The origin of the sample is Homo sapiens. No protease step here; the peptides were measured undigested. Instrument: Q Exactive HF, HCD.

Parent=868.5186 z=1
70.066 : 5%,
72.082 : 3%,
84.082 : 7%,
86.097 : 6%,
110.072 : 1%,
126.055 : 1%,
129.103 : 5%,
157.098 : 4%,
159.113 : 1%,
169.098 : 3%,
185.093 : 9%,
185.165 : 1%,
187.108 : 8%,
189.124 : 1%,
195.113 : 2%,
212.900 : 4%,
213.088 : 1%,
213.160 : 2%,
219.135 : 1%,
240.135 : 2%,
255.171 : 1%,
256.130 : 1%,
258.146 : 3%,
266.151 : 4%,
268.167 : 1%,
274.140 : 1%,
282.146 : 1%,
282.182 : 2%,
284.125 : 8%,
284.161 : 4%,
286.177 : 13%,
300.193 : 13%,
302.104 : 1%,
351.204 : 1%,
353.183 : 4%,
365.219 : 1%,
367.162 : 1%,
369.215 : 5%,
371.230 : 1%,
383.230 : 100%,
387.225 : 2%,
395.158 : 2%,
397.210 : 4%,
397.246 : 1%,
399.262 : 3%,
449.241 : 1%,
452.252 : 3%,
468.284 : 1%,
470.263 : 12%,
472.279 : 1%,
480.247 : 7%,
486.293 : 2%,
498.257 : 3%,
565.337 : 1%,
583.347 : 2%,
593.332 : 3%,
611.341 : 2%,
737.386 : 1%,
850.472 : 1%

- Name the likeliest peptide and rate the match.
  - SVLVSPPAV (90%)
- ALTPSLPGL (5%)

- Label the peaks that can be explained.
  P immonium = 70.07, V immonium = 72.08, L/I immonium = 86.10, internal SP-28 = 157.10, a2 = 159.11, internal PA = 169.10, internal SP = 185.09, internal VL-28 = 185.17, b2 = 187.11, y2 = 189.12, internal PP = 195.11, internal VL = 213.16, internal PPA = 266.15, y3-18 = 268.17, internal SPP = 282.15, internal VSP = 284.16, y3 = 286.18, b3 = 300.19, internal SPPA = 353.18, y4-18 = 365.22, y4 = 383.23, internal LVSP = 397.25, b4 = 399.26, y5-18 = 452.25, b5-18 = 468.28, y5 = 470.26, b5 = 486.29, b6-18 = 565.34, b6 = 583.35

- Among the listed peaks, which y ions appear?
  y2, y3, y4 and y5.

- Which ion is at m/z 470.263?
  The ion observed at m/z 470.263 is y5. It represents the last 5 residues (SPPAV), charge 1+.

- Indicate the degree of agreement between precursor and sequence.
  The computed m/z is 868.5138; the error is therefore +5.5 ppm.